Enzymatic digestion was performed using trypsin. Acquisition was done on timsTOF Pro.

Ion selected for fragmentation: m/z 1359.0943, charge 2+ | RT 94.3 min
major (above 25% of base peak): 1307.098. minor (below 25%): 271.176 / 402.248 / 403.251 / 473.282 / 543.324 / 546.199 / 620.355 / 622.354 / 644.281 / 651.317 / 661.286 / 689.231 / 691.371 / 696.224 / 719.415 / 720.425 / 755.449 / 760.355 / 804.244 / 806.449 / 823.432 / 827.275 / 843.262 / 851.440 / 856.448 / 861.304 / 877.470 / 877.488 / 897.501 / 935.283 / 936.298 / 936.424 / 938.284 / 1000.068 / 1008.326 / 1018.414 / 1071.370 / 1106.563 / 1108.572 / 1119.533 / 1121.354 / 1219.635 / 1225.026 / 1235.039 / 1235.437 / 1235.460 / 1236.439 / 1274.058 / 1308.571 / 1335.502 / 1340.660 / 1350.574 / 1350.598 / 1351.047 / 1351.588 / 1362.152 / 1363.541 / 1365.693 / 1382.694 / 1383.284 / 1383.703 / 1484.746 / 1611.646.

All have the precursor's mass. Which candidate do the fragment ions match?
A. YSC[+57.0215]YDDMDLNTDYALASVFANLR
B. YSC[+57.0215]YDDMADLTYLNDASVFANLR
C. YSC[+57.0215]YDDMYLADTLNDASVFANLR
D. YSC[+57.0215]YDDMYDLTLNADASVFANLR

B fits best. Matched b and y ions per candidate: 9 for A, 16 for B, 12 for C and 9 for D.

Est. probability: 99%
Annotated peaks:
402.248: y3
473.282: y4
620.355: y5
719.415: y6
806.449: y7
877.488: y8
1106.563: y10
1219.635: y11
1382.694: y12
856.448: y15++
689.231: b5
804.244: b6
935.283: b7
1121.354: b9
1335.502: b11
1611.646: b13
271.176: y2-NH3
1365.693: y12-NH3
1225.026: y21-H2O++
1350.574: precursor-NH3++
1383.703: y12 isotope